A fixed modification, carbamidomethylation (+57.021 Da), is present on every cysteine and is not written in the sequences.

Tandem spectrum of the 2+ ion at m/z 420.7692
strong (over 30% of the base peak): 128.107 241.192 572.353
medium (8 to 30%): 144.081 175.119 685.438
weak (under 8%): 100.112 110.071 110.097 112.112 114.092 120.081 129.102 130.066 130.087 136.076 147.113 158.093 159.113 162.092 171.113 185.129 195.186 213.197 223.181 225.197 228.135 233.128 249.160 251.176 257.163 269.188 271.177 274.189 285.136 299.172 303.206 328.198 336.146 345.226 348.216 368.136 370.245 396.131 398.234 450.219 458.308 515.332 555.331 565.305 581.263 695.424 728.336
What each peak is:
- y1, 175.119
- y2, 274.189
- y3, 345.226
- y4, 458.308
- y5, 515.332
- y6, 572.353
- y7, 685.438
- b2, 269.188
- y1-NH3, 158.093
- y2-NH3, 257.163
- y3-NH3, 328.198
- y6-NH3, 555.331
- b2-H2O, 251.176
- a1, 128.107
- a2, 241.192
- int. IG, 171.113
- int. LA, 185.129
- int. IGG, 228.135
- int. GGLA, 299.172
Best match: [Acetyl]-LIGGLAVR - high
Mods: acetylation on the N-terminus | Formula: C38H69N11O10 | Mass error: +1.1 ppm | Share of listed intensity explained: 78% | Backbone bonds with an ion: 7 of 7 | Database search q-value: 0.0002 | Protein: 40S ribosomal protein S3 (RpS3, Q5UAP2) | Protein positions: 110-117 | Taxon: Bombyx mori | Order not shown by the fragments: none

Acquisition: The sample is from Bombyx mori. Sample conditions: material: whole animal; time: pupa, day 3 post-pupation; stage: pupa. Enzyme: trypsin. Acquired on Orbitrap Exploris 480 with HCD.